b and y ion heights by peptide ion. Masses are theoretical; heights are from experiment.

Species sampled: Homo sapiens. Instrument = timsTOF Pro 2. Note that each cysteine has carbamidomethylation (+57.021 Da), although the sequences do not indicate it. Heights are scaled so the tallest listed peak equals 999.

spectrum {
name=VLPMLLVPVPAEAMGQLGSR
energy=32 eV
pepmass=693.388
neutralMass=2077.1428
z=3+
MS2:
474.732[554] [y9^2], 554.337[999] [b5], 558.777[586] [y11^2]
617.337[869] [y6], 667.421[456] [b6], 948.457[657] [y9]
962.611[461] [b9], 1116.547[576] [y11]
}

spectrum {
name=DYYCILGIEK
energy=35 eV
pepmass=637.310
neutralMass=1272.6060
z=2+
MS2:
442.161[397] [b3], 446.261[512] [y4], 559.345[939] [y5]
672.429[999] [y6], 832.460[638] [y7], 995.523[740] [y8]
1158.586[337] [y9]
}

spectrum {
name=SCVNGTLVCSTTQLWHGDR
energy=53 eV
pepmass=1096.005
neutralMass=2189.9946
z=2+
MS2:
347.138[999] [b3], 347.167[852] [y3], 484.226[639] [y4]
518.203[566] [b5], 670.306[646] [y5], 783.390[301] [y6]
911.448[786] [y7], 1012.496[500] [y8], 1113.544[639] [y9]
1200.576[602] [y10]
}

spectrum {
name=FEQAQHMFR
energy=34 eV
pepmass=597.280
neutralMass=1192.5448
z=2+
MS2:
405.177[284] [b3], 476.214[284] [b4], 590.287[999] [y4]
718.345[460] [y5], 741.331[263] [b6], 789.382[234] [y6]
917.441[355] [y7], 1046.484[506] [y8]
}

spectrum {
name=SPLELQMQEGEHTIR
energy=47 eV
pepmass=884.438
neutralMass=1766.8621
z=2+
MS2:
389.251[673] [y3], 427.219[727] [b4], 526.310[695] [y4]
540.303[977] [b5], 655.352[640] [y5], 668.361[673] [b6]
712.374[760] [y6], 969.475[999] [y8], 1100.515[510] [y9]
1228.574[565] [y10]
}

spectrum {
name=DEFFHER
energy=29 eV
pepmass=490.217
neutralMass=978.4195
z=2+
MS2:
245.077[526] [b2], 304.162[626] [y2], 441.220[762] [y3]
588.289[999] [y4], 735.357[731] [y5], 805.315[131] [b6]
864.400[363] [y6]
}

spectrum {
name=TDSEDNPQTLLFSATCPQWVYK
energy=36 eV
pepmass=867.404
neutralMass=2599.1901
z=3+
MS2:
409.245[999] [y3], 490.737[891] [y7^2], 541.260[930] [y8^2]
595.324[761] [y4], 662.226[361] [b6], 693.829[753] [y11^2]
820.435[853] [y6], 887.338[845] [b8], 969.993[538] [y16^2]
980.466[715] [y7], 988.385[438] [b9], 1081.514[807] [y8]
1101.469[546] [b10], 1152.551[353] [y9], 1192.565[584] [y20^2]
1214.554[968] [b11], 1239.583[469] [y10], 1361.622[476] [b12]
}

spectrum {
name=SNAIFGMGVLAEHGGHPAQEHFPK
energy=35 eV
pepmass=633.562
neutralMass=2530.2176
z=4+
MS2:
244.166[539] [y2], 273.119[447] [b3], 391.234[619] [y3]
393.201[318] [y6^2], 477.246[497] [y8^2], 545.775[468] [y9^2]
602.797[598] [y11^2], 664.327[289] [b13^2], 671.326[422] [y12^2]
735.847[702] [y13^2], 771.366[598] [y14^2], 778.355[326] [b8]
785.394[514] [y6], 827.908[999] [y15^2], 838.404[389] [b17^2]
856.431[226] [y7], 877.424[355] [b9], 905.953[376] [y17^2]
953.484[493] [y8], 971.473[744] [y18^2], 999.984[493] [y19^2]
1073.518[602] [y20^2], 1147.564[213] [y10], 1204.586[176] [y11]
1341.645[176] [y12]
}

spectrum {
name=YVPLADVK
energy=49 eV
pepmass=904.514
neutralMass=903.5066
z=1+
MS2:
246.181[456] [y2], 360.192[680] [b3], 432.245[379] [y4]
544.313[999] [b5], 642.382[680] [y6], 659.340[49] [b6]
741.451[236] [y7], 758.408[296] [b7]
}

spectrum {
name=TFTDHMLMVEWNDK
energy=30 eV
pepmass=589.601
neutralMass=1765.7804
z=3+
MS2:
262.140[413] [y2], 376.183[994] [y3], 489.215[999] [b8^2]
562.262[417] [y4], 602.257[863] [b5], 651.802[676] [y10^2]
691.305[567] [y5], 709.316[488] [y11^2], 733.297[469] [b6]
759.839[549] [y12^2], 790.373[544] [y6], 833.374[647] [y13^2]
846.381[769] [b7], 921.413[849] [y7], 977.422[103] [b8]
1034.498[197] [y8], 1165.538[61] [y9], 1302.597[591] [y10]
}